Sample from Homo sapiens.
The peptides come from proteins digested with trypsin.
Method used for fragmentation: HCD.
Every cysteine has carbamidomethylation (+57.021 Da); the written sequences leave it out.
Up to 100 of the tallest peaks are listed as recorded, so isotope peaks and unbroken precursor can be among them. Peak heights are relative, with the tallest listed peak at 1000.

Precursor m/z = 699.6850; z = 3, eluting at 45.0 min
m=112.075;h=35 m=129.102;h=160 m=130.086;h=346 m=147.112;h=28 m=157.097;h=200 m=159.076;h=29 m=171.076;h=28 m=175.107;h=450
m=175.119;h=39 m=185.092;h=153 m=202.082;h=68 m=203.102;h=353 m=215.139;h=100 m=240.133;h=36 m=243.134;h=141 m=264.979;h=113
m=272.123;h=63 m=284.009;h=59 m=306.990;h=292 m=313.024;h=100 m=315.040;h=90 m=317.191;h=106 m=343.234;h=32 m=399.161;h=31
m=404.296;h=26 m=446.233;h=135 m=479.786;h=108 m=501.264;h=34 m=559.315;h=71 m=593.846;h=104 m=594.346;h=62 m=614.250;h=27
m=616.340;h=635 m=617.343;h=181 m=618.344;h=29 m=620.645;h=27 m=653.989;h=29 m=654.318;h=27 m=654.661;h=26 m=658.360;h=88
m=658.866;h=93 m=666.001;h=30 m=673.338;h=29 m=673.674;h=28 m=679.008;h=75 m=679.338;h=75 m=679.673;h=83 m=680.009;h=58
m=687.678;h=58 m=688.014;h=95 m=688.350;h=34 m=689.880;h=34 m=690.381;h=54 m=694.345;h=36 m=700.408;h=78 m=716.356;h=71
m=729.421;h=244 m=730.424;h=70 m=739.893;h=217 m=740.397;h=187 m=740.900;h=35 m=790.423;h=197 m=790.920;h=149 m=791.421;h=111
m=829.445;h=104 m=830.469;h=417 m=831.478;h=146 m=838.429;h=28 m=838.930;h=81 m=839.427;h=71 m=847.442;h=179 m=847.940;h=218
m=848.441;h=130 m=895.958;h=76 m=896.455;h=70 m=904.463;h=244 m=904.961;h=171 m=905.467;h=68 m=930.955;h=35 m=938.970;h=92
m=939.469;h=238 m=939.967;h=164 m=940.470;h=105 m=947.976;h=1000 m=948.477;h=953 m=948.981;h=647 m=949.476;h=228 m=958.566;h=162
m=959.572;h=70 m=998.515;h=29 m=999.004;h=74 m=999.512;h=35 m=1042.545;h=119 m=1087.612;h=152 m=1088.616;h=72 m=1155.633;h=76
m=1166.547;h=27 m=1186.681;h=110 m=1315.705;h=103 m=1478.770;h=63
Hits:
  TTSNNTYEVEKTLGIEAAR | near certain, 99%
Modifications: none
Molecular formula: C88H145N25O34
Monoisotopic mass: 2096.0386 Da
Bonds covered: 17 of 18
Species: Homo sapiens
Neutral mass: 2096.033 Da
Order taken from the database: none
Ion assignments:
175.107,a2
175.119,y1
185.092,b2-H2O
202.082,internal SN
203.102,b2
215.139,internal TL
243.134,internal IE
272.123,b3-H2O
317.191,y3
343.234,internal KTL
446.233,y4
479.786,y9++
559.315,y5
593.846,y11++
594.346,y11++ 13C
616.340,y6
617.343,y6 13C
618.344,y6 13C2
658.360,y12++
658.866,y12++ 13C
666.001,y18+++
729.421,y7
730.424,y7 13C
739.893,y13++
740.397,y13++ 13C
740.900,y13++ 13C2
790.423,y14++
790.920,y14++ 13C
791.421,y14++ 13C2
830.469,y8
831.478,y8 13C
838.429,y15-H2O++
838.930,y15-NH3++
839.427,y15-NH3++ 13C
847.442,y15++
847.940,y15++ 13C
848.441,y15++ 13C2
895.958,y16-NH3++
896.455,y16-NH3++ 13C
904.463,y16++
904.961,y16++ 13C
905.467,y16++ 13C2
938.970,y17-H2O++
939.469,y17-NH3++
939.967,y17-NH3++ 13C
940.470,y17-NH3++ 13C2
947.976,y17++
948.477,y17++ 13C
948.981,y17++ 13C2
949.476,y17++ 13C3
958.566,y9
959.572,y9 13C
998.515,y18++
1087.612,y10
1088.616,y10 13C
1186.681,y11
1315.705,y12
1478.770,y13